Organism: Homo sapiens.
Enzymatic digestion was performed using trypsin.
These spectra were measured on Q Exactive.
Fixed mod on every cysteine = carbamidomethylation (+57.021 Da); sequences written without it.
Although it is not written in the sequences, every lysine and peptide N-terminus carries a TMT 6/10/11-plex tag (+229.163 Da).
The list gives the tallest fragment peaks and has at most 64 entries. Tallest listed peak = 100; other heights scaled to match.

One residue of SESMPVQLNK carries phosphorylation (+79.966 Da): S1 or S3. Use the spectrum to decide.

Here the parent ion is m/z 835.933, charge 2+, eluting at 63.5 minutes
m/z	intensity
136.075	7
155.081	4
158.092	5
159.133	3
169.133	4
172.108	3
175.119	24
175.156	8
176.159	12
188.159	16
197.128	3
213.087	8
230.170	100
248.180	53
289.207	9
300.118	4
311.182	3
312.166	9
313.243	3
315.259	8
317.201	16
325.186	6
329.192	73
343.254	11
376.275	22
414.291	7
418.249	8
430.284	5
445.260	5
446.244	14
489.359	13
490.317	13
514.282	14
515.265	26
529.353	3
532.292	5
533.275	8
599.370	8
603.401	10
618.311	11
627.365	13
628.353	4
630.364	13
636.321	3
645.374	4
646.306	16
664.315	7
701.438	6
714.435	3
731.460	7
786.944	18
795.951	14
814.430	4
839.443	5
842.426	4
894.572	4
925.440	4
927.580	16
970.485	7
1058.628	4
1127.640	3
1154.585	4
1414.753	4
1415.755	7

The site of modification is S3; the peptide is SES[+79.9663]MPVQLNK. The site that agrees with b1 at 317.201 and b2 at 446.244 is S3 and not S1.

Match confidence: 99%
Annotation:
y1	376.275
y2	490.317
y3	603.401
y4	731.460
y6	927.580
y7	1058.628
b1	317.201
b2	446.244
y4-17	714.435
y8-98	1127.640
b3-98	515.265
b4-98	646.306
b6-98	842.426
b7-98	970.485
a1	289.207
a2	418.249
prec-98^2	786.944
int(PVQ)	325.186
whole tag	230.170